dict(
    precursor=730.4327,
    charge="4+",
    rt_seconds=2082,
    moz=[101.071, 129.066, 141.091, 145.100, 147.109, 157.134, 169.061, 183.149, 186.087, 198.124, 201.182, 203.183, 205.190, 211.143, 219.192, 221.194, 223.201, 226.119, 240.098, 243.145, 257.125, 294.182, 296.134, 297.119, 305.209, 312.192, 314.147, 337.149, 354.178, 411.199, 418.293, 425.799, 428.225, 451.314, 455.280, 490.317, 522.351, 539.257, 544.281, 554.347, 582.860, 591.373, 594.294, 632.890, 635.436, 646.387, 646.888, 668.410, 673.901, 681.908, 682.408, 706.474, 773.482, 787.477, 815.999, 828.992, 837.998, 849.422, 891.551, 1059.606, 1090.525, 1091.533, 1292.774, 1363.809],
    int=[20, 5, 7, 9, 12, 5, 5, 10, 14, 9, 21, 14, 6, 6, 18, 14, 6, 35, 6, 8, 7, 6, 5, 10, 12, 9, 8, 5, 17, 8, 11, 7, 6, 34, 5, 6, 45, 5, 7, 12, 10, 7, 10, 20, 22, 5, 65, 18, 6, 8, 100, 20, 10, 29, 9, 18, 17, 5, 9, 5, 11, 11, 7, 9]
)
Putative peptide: [iTRAQ8plex]-LK[iTRAQ8plex]EQGQAPITPQQGQALAK[iTRAQ8plex] (0.99)
Modified residues: an iTRAQ 8-plex tag on the N-terminus, an iTRAQ 8-plex tag on K2 and an iTRAQ 8-plex tag on K19 | Chemical formula: C108[13C]21H220N35[15N]3O37 | Calculated mass: 2917.7117 Da | Precursor mass error: -3.4 ppm | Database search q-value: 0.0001 | Taxon: Capra hircus | Precursor neutral mass: 2917.702 Da
Assignments: y1 451.314, y2 522.351, y3 635.436, y4 706.474, y6 891.551, b1 418.293, b2++ 425.799, b3++ 490.317, b4++ 554.347, b5++ 582.860, b6 1292.774, b6++ 646.888, b7 1363.809, b7++ 682.408, b9++ 787.477, b10++ 837.998, b7-NH3++ 673.901, b10-H2O++ 828.992, int(PI-CO) 183.149, int(QG) 186.087, int(PQ-CO) 198.124, int(PI) 211.143, int(PQ) 226.119, int(QQ) 257.125, int(PIT) 312.192, int(QGQ) 314.147, int(PQQ) 354.178, int(PQQG) 411.199, int(PQQGQ) 539.257, immonium Q 101.071, whole tag 305.209

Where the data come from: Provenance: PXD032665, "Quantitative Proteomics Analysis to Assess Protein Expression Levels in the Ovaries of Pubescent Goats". This sample is of Capra hircus origin. The sample: strain: Anhui white goat; material: ovary; itraq mix: prepubertal and pubertal ovaries. Digestion was done with trypsin. Instrument: Q Exactive HF.